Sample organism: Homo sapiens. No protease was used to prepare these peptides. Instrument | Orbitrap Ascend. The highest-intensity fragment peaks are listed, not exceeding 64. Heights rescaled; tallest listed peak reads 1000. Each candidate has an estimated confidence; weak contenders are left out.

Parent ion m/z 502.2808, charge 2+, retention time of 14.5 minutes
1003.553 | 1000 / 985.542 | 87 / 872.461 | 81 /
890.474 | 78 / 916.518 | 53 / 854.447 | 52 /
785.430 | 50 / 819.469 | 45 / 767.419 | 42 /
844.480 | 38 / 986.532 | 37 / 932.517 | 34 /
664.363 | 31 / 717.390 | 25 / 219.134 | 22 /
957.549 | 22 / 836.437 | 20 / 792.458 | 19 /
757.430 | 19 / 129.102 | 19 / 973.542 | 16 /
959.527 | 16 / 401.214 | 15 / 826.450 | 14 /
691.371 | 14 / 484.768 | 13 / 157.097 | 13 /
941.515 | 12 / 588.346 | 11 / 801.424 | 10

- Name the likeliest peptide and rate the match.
  SPKRNTTSL
Conf.: 0.99

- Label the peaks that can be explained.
  - 157.097: a2
- 219.134: y2
- 691.371: y6
- 757.430: a7
- 767.419: b7-H2O
- 785.430: b7
- 819.469: y7
- 854.447: b8-H2O
- 872.461: b8
- 916.518: y8
- 1003.553: prec